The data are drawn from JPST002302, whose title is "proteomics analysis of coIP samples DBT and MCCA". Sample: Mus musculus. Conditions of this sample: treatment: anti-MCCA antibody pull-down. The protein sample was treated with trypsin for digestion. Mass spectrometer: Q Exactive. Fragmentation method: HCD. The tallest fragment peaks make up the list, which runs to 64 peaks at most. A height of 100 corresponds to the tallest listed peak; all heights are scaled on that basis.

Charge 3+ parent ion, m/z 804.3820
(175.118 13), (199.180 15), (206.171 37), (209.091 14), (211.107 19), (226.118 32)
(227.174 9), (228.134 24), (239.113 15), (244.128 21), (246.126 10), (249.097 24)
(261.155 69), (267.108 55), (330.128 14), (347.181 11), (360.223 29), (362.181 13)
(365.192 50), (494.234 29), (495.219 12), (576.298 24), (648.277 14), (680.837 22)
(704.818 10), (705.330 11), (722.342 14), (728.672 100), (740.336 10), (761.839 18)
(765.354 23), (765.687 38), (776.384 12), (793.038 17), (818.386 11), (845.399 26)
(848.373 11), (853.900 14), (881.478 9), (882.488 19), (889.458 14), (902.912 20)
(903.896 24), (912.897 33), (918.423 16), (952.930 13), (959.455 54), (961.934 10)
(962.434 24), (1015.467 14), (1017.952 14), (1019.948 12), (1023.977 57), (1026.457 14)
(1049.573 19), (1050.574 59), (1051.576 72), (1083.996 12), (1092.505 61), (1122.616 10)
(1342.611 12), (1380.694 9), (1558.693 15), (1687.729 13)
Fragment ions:
728.672 → y19+++
261.155 → y2
1092.505 → y19++
1023.977 → y18++
267.108 → internal-HE
959.455 → y17++
365.192 → b3
360.223 → y3
494.234 → b4
845.399 → y15++
249.097 → internal-HE-H2O
228.134 → b2
576.298 → y5
680.837 → y12++
244.128 → y2-NH3
902.912 → y16++
211.107 → b2-NH3
761.839 → b13++
918.423 → b16++
239.113 → internal-HE-CO
1017.952 → b18-NH3++
1026.457 → b18++
853.900 → b15++
722.342 → b6
1015.467 → y18-NH3++
889.458 → y8
330.128 → internal-EAE
952.930 → b17-H2O++
495.219 → internal-HELD
1083.996 → y19-NH3++
776.384 → y7
818.386 → b14++
347.181 → b3-H2O
961.934 → b17++
Top candidate: VQHELDEAEERADIAESQ[Deamidated]VNK
Reliability: 98%
Modified residues: deamidation on Q18 | Precursor error: -0.3 ppm | Residues whose order the peaks leave open: V1-Q2, E7-E9, E10-D13, N20-K21